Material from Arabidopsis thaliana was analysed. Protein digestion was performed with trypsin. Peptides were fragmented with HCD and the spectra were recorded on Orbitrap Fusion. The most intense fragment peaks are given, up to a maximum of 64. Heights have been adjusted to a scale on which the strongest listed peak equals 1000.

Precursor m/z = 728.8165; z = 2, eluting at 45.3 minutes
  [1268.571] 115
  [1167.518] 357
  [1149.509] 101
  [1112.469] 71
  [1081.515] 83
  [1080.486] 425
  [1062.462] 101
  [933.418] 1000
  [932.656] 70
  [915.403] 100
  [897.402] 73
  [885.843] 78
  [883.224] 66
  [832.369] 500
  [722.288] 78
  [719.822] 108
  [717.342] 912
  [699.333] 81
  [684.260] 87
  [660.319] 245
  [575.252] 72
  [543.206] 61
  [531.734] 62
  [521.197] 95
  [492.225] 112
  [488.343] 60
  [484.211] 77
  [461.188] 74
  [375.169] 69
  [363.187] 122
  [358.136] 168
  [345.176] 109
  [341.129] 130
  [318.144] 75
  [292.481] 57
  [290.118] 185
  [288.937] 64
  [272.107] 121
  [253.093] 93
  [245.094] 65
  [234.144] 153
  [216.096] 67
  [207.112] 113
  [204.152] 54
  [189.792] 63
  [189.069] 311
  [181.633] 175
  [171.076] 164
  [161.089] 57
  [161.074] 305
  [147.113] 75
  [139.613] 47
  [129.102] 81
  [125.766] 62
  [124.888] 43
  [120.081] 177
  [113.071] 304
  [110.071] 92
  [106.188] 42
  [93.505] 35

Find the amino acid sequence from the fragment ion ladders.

Precursor m/z 728.8165 at 2+ works out to 1455.618 Da neutral mass.

y-ion ladder, read starting at the C-terminus, from H2O plus a proton (19.018):
y1 147.113: +128.095 = K
y2 234.144: +87.031 = S
y3 363.187: +129.043 = E
y4 492.225: +129.038 = E
y6 660.319: +168.094 = possibly A + P (order not shown)
y7 717.342: +57.023 = G
y8 832.369: +115.027 = D
y9 933.418: +101.049 = T
y10 1080.486: +147.068 = F
y11 1167.518: +87.032 = S
y12 1268.571: +101.053 = T
Last y ion to whole peptide (MH+): 188.05 = possibly G + M (order not shown)

The b-ion series, read from the N-terminus, with a start of 1.007 (one proton):
b2 189.069: +188.062 = possibly G + M, or S + T (order not shown)
b3 290.118: +101.049 = T

That gives [gap 188.062]TSFTDG[gap 168.094]EESK; these steps do not settle the rest.

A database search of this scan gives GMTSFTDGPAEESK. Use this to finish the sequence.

GM accounts for the 188.062 gap (calc. 188.062).
PA accounts for the 168.094 gap (calc. 168.090).
Whole peptide: calculated 1455.619 Da, measured 1455.618.

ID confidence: firm
Interpreted peaks: 933.42 = y9, 717.34 = y7, 832.37 = y8, 1080.49 = y10, 1167.52 = y11, 189.07 = b2, 161.07 = a2, 660.32 = y6, 290.12 = b3, 120.08 = immonium F, 234.14 = y2, 363.19 = y3, 272.11 = b3-H2O, 1268.57 = y12, 492.23 = y4, 345.18 = y3-H2O, 719.82 = p-H2O++, 1149.51 = y11-H2O, 1062.46 = y10-H2O, 915.40 = y9-H2O, 129.10 = y1-H2O, 699.33 = y7-H2O, 722.29 = b7-H2O, 147.11 = y1, 575.25 = y11-H2O++, 531.73 = y10-H2O++